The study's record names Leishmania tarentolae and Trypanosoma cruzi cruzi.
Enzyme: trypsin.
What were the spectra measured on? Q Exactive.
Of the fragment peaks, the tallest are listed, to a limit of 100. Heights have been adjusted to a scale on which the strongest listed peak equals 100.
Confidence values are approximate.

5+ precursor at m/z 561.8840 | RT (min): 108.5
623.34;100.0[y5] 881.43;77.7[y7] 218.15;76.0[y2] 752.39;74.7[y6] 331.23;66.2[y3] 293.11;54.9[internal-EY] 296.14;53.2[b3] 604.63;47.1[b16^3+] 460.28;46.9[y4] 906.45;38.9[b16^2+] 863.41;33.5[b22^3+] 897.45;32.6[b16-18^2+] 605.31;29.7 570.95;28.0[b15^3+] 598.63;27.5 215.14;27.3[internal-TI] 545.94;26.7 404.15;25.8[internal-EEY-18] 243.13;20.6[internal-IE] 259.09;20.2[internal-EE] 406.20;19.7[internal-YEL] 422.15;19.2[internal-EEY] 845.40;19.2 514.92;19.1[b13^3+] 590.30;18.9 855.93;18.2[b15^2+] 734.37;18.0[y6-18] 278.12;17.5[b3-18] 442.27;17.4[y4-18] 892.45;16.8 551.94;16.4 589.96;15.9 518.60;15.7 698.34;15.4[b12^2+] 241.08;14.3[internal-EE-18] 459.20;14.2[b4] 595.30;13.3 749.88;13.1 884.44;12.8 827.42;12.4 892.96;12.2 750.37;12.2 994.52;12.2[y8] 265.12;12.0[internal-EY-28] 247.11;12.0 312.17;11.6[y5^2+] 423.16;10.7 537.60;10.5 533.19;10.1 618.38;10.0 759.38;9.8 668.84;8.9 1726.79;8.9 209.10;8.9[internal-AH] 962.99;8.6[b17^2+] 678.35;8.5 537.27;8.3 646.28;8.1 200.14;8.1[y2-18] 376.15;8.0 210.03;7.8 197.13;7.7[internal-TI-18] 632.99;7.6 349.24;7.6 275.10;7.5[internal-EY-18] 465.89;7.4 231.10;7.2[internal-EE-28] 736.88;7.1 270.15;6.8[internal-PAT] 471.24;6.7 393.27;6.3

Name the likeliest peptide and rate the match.
SAHYVRPPTDRDFPATIEEYELAK
Estimated confidence: confident, 99%

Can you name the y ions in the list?
y2, y3, y4, y5, y6, y7 and y8.

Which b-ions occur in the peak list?
b3, b4, b12, b13, b15, b16, b17 and b22.

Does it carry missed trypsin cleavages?
1 (after R11).

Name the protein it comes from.
Large ribosomal subunit protein uL15/eL18 domain-containing protein (LtaPh_1600200, A0A640KE63, Leishmania tarentolae), residues 367 to 390.